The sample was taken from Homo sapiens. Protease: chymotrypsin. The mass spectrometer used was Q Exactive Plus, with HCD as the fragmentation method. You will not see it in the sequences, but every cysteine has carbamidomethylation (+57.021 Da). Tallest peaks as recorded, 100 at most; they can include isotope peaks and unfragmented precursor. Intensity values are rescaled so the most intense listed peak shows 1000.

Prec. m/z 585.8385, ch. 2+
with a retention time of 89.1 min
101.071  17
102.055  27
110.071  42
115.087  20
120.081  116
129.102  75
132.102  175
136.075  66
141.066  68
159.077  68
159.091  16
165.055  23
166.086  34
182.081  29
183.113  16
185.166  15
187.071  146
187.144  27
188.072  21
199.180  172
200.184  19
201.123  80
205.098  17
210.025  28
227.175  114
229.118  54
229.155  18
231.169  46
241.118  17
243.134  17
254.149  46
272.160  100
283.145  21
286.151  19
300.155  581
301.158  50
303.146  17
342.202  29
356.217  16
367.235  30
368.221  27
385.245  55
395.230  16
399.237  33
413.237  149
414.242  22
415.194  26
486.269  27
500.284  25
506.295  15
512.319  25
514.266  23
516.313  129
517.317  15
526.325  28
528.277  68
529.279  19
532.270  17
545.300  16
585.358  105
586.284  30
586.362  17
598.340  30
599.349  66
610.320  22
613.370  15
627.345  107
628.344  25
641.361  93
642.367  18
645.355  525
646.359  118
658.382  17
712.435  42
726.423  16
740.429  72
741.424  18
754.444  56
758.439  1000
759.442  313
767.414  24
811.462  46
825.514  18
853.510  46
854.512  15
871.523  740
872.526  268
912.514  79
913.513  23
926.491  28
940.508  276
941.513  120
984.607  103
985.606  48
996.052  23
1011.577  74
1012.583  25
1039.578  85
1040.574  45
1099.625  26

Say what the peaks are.
  132.102 y(1) +L
  231.169 y(2) +V
  516.313 y(4) +RE
  645.355 y(5) +E
  758.439 y(6) +I
  871.523 y(7) +L
  984.607 y(8) +I
  1099.625 y(9) +D
  187.071 b(2) +AD
  300.155 b(3) +I
  413.237 b(4) +L
  526.325 b(5) +I
  811.462 b(7) +ER
  940.508 b(8) +E
  1039.578 b(9) +V
  342.202 y(3)-H2O
  627.345 y(5)-H2O
  740.429 y(6)-H2O
  853.510 y(7)-H2O
  395.230 b(4)-H2O
  159.077 a(2)
  272.160 a(3)
  385.245 a(4)
  912.514 a(8)
  1011.577 a(9)
  199.180 internal-IL-CO
  201.123 internal-DI-CO
  227.175 internal-IL
  229.118 internal-DI
  243.134 internal-IE
  286.151 internal-ER
  356.217 internal-LIE
  399.237 internal-IER
  415.194 internal-ERE
  512.319 internal-LIER
  528.277 internal-IERE
  102.055 immonium E
  200.184 internal-IL-CO isotope
  301.158 b(3) isotope
  414.242 b(4) isotope
  517.317 y(4) isotope
  529.279 internal-IERE isotope
  628.344 y(5)-H2O isotope
  646.359 y(5) isotope
  759.442 y(6) isotope
  854.512 y(7)-H2O isotope
  872.526 y(7) isotope
  913.513 a(8) isotope
  941.513 b(8) isotope
  985.606 y(8) isotope
  1012.583 a(9) isotope
  1040.574 b(9) isotope

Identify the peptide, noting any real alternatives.
ADILIEREVL
Conf.: almost certain

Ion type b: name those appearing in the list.
b2, b3, b4, b5, b7, b8 and b9.

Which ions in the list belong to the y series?
y1, y2, y4, y5, y6, y7, y8 and y9.